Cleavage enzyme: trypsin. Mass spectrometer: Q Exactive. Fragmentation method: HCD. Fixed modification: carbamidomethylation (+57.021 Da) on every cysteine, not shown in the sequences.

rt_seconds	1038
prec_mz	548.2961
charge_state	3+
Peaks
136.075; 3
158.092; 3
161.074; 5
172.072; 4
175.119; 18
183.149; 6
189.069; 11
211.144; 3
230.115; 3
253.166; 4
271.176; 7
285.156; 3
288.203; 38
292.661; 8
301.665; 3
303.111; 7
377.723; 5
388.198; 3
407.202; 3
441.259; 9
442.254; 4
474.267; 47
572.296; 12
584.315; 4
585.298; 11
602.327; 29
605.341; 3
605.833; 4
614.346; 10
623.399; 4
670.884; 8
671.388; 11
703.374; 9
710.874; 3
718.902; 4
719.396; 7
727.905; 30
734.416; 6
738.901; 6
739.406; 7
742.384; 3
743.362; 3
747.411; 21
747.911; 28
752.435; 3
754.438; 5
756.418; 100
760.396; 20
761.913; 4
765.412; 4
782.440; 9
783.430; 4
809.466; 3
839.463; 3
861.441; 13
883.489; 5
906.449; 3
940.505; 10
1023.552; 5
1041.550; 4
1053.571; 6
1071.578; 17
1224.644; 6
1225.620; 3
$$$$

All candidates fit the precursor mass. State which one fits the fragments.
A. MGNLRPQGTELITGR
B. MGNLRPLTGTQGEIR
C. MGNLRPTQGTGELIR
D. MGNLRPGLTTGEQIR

B, which is MGNLRPLTGTQGEIR.

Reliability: 0.99
Annotated peaks:
m/z 158.092: y1-NH3
m/z 161.074: a2
m/z 172.072: int. GN
m/z 175.119: y1
m/z 183.149: int. PL-CO
m/z 189.069: b2
m/z 211.144: int. PL
m/z 230.115: int. TQ
m/z 271.176: y2-NH3
m/z 285.156: int. GNL
m/z 288.203: y2
m/z 292.661: y5-H2O++
m/z 301.665: y5++
m/z 303.111: b3
m/z 441.259: int. GNLR
m/z 474.267: y4
m/z 572.296: b5
m/z 584.315: y5-H2O
m/z 602.327: y5
m/z 605.341: y11-H2O++
m/z 605.833: y11-NH3++
m/z 614.346: y11++
m/z 670.884: y12++
m/z 671.388: y12++ iso1
m/z 703.374: y6
m/z 718.902: y13-H2O++
m/z 719.396: y13-NH3++
m/z 727.905: y13++
m/z 742.384: y7-H2O
m/z 743.362: y7-NH3
m/z 747.411: y14-H2O++
m/z 747.911: y14-NH3++
m/z 754.438: a7
m/z 756.418: y14++
m/z 760.396: y7
m/z 765.412: b7-NH3
m/z 782.440: b7
m/z 861.441: y8
m/z 883.489: b8
m/z 940.505: b9
m/z 1023.552: b10-H2O
m/z 1041.550: b10
m/z 1053.571: y10-H2O
m/z 1071.578: y10